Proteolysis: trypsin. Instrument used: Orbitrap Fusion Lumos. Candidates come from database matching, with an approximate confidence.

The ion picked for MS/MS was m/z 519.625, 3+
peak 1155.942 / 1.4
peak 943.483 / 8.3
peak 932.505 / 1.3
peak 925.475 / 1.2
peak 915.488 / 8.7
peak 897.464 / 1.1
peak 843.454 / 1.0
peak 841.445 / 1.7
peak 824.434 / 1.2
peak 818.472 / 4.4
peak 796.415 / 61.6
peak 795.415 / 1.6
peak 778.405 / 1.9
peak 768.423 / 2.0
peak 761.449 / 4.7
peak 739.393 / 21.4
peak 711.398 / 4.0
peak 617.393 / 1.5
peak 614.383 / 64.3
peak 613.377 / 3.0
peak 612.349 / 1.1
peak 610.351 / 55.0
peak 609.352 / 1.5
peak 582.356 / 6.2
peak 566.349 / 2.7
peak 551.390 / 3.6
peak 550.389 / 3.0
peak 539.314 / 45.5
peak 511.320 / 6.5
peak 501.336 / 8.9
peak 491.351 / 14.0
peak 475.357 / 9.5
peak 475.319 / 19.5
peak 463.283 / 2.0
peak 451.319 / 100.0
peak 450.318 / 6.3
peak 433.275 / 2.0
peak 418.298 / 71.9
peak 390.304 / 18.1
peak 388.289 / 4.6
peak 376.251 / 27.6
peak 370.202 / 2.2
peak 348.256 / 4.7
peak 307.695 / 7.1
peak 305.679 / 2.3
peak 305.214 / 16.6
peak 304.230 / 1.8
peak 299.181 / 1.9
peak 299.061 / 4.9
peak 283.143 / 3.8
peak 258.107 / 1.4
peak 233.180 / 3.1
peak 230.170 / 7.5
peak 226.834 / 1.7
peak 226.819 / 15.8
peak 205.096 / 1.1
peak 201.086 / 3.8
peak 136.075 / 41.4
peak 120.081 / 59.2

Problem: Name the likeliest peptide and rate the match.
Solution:
1) [TMTpro]-AYAEGFYK[TMTpro], 0.99

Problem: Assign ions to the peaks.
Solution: 451.319 [y1]; 614.383 [y2]; 796.415 [b5]; 120.081 [imm(F)]; 610.351 [b3]; 539.314 [b2]; 136.075 [imm(Y)]; 376.251 [b1]; 739.393 [b4]; 305.214 [cleaved tag]; 915.488 [a6]; 943.483 [b6]; 307.695 [y2^2+]; 511.320 [a2]; 582.356 [a3]; 761.449 [y3]; 348.256 [a1]; 818.472 [y4]; 711.398 [a4]; 201.086 [int. AE]; 768.423 [a5]; 778.405 [b5-H2O]; 299.181 [y2-NH3^2+]; 258.107 [int. AEG]; 925.475 [b6-H2O]; 205.096 [int. GF]